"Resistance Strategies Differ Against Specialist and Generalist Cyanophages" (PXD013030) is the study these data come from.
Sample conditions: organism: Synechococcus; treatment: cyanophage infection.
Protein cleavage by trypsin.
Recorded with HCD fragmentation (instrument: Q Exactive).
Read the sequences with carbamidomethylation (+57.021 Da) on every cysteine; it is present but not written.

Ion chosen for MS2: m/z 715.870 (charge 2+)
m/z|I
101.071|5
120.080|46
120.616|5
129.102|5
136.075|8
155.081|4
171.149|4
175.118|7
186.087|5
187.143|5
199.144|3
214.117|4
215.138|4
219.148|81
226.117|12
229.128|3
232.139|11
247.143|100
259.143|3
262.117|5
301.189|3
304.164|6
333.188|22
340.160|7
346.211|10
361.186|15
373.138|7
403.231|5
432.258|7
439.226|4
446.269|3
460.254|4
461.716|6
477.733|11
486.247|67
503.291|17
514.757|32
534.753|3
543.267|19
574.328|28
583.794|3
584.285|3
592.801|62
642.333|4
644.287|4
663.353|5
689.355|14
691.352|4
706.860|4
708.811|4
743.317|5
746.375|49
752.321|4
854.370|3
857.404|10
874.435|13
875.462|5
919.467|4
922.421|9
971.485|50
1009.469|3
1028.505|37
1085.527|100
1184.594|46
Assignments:
- y1 +R, 175.118
- y2 +G, 232.139
- y3 +T, 333.188
- y4 +L, 446.269
- y5 +G, 503.291
- y6 +A, 574.328
- y7 +D, 689.355
- y8 +G, 746.375
- y9 +Q, 874.435
- y10 +P, 971.485
- y10^2, 486.247
- y11 +G, 1028.505
- y11^2, 514.757
- y12 +G, 1085.527
- y12^2, 543.267
- y13 +V, 1184.594
- y13^2, 592.801
- y14^2 +V, 642.333
- b2 +FV, 247.143
- b3 +V, 346.211
- b4 +G, 403.231
- b5 +G, 460.254
- b9, 857.404
- y10-17^2, 477.733
- y12-17^2, 534.753
- y13-18^2, 583.794
- y13-17^2, 584.285
- a2, 219.148
- a5, 432.258
- precursor-18^2, 706.860
- int(GP), 155.081
- int(VV-28), 171.149
- int(QG), 186.087
- int(LT-28), 187.143
- int(VV), 199.144
- int(VGG), 214.117
- int(LT), 215.138
- int(PQ), 226.117
- int(GGPQ), 340.160
- imm. Q, 101.071
- imm. F, 120.080
Best candidate: FVVGGPQGDAGLTGR, probability 99%
Mods: none | Elemental formula: C62H99N19O20 | Calculated monoisotopic mass: 1429.7314 Da | Intensity explained: 88% | Bond coverage: 14 of 14 | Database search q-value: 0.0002 | Measured neutral mass: 1429.725 Da